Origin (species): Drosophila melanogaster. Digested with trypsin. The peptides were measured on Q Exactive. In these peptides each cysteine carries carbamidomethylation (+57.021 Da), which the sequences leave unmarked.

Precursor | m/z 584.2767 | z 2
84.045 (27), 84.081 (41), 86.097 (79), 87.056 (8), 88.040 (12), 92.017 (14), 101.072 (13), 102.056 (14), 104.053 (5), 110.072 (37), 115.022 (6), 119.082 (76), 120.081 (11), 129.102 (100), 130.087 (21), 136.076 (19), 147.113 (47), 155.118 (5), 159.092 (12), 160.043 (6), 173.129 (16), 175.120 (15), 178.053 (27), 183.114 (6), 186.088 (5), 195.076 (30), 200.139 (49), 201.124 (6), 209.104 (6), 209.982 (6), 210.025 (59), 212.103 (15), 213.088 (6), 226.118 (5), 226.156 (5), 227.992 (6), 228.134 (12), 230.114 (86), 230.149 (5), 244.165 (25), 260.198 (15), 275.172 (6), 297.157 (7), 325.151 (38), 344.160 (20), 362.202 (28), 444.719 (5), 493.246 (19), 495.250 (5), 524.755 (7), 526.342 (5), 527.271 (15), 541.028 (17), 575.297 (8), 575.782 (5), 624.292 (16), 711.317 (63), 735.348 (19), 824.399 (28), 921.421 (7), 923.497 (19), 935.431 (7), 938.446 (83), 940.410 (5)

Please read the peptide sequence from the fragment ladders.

The precursor at m/z 584.2767 with charge 2+ has a neutral mass of 1166.539 Da.

The y series is read from the C-terminus and starts from water plus a proton (19.018):
y1 147.113: +128.095 = K
y2 275.172: +128.059 = Q
y3 362.202: +87.030 = S
y4 493.246: +131.044 = M
y5 624.292: +131.046 = M
y6 711.317: +87.025 = S
y7 824.399: +113.082 = L/I
y8 938.446: +114.047 = N
MH+ minus the last y ion: 229.10 = possibly Q + T (order not shown)

b series (read from the N-terminus; start 1.007, a proton):
b2 230.114: +229.107 = possibly Q + T (order not shown)
b3 344.160: +114.046 = N

Sequence with mass gaps: {229.107}NLSMMSQK. Each L may be isoleucine.

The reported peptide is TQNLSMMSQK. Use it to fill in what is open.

229.107 = TQ (calculated 229.106)
Total: 1166.542 Da calculated, 1166.539 Da from the precursor.

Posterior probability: 0.99
Peak labels: {"y1-H2O": 129.102, "b2": 230.114, "y8": 938.446, "imm. L/I": 86.097, "y6": 711.317, "y1": 147.113, "imm. K-NH3": 84.081, "y7": 824.399, "y3": 362.202, "imm. Q-NH3": 84.045, "y1-NH3": 130.087, "b3": 344.160, "y4": 493.246, "y5": 624.292, "b2-H2O": 212.103, "imm. Q": 101.072, "imm. N": 87.056, "y8-NH3": 921.421, "y9-H2O²⁺": 524.755, "y2": 275.172, "b2-NH3": 213.088, "imm. M": 104.053}